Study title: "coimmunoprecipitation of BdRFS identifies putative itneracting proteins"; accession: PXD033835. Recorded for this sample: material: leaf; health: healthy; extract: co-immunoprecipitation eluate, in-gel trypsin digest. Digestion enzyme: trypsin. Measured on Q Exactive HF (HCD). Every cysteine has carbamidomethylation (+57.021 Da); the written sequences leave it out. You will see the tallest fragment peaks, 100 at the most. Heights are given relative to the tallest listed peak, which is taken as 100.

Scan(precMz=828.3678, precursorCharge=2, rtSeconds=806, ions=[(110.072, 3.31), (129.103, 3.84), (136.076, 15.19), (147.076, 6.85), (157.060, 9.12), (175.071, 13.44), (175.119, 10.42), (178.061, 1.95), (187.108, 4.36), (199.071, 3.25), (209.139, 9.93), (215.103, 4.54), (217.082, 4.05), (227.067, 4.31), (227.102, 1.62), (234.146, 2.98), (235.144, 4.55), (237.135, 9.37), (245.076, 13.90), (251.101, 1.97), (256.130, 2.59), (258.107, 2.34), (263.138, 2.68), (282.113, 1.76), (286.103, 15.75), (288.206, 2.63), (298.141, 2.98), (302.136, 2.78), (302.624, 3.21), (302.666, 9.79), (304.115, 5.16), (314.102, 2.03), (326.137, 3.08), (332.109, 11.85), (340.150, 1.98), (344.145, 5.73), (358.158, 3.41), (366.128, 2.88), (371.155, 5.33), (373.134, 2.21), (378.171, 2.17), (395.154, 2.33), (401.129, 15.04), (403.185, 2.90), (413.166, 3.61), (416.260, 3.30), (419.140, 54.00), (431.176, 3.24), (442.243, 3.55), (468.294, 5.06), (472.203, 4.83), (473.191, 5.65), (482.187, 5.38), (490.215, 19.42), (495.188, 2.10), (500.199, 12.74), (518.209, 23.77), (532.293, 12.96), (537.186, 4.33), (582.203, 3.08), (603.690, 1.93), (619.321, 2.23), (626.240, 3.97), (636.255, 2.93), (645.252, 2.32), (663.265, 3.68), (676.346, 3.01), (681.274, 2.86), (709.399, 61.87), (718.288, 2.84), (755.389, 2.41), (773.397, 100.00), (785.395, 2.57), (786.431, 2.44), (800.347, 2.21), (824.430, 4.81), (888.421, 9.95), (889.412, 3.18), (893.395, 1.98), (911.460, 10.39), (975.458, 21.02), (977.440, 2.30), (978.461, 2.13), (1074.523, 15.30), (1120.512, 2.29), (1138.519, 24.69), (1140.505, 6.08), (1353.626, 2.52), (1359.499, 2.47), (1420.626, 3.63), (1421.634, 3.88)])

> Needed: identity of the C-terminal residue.
R, arginine.

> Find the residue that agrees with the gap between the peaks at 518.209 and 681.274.
Between the peaks lies a gap of 163.065, matching tyrosine (Y), for which the residue mass is 163.063.

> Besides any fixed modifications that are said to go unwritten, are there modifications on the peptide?
Yes. Reportable: oxidation on M13.

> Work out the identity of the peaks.
175.119 -> y1, 288.206 -> y2, 532.293 -> y4, 619.321 -> y5, 676.346 -> y6, 773.397 -> y7, 888.421 -> y8, 975.458 -> y9, 1138.519 -> y10, 175.071 -> b2, 304.115 -> b3, 419.140 -> b4, 518.209 -> b5, 681.274 -> b6, 468.294 -> y4-CH4SO, 709.399 -> y7-CH4SO, 755.389 -> y7-H2O, 824.430 -> y8-CH4SO, 911.460 -> y9-CH4SO, 1074.523 -> y10-CH4SO, 1120.512 -> y10-H2O, 157.060 -> b2-H2O, 286.103 -> b3-H2O, 401.129 -> b4-H2O, 500.199 -> b5-H2O, 663.265 -> b6-H2O, 147.076 -> a2, 490.215 -> a5, 187.108 -> int(DV-CO), 199.071 -> int(SE-H2O), 215.103 -> int(DV), 217.082 -> int(SE), 227.067 -> int(ED-H2O), 235.144 -> int(VY-CO), 245.076 -> int(ED), 251.101 -> int(YS), 263.138 -> int(VY), 326.137 -> int(EDV-H2O), 332.109 -> int(SED), 344.145 -> int(EDV), 366.128 -> int(YSD), 431.176 -> int(SEDV), 136.076 -> imm. Y

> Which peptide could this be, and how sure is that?
* SSEDVYSDPGSPM(ox)LR, probability 99%